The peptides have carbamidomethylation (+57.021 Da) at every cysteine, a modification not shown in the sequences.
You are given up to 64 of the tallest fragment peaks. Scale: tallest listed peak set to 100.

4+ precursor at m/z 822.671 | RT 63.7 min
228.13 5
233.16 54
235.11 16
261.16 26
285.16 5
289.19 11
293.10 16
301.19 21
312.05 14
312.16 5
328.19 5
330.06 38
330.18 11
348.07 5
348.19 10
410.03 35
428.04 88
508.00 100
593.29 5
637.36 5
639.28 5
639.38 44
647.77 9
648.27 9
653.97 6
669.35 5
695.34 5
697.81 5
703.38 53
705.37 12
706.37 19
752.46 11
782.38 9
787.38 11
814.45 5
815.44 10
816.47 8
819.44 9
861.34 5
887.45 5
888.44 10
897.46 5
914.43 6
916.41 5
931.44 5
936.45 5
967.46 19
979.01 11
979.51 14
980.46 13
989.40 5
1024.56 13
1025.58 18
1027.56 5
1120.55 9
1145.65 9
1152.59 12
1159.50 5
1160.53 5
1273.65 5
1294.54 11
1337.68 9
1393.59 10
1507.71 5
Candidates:
* LFSFAESAESHGYQVIIAGAGGAAHLPGM[+15.9949]IAAK (prob. 90%)
Chemical formula: C148H227N39O44S
Theoretical neutral mass: 3286.6445 Da
Intensity explained: 28%
Cleavages seen: 8 of 32
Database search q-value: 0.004
Residues whose order the peaks leave open: L1-F2, F4-E6, S7-A18, G19-A23, A24-H25, P27-I30, A31-K33
What each peak is: [(233.16, "a2"), (261.16, "b2"), (289.19, "y3"), (330.18, "b3-H2O"), (348.19, "b3"), (637.36, "y15-CH4SO²⁺"), (639.38, "y7-CH4SO"), (669.35, "y15²⁺"), (695.34, "b6"), (703.38, "y7"), (752.46, "y8-CH4SO"), (816.47, "y8"), (1024.56, "y10"), (1145.65, "y13-CH4SO")]

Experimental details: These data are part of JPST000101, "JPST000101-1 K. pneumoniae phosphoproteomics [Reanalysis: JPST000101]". Origin (species): Klebsiella pneumoniae. Recorded for this sample: extract: phosphopeptide enrichment. The protease used was trypsin. Measurements were performed with TripleTOF 5600 as the instrument.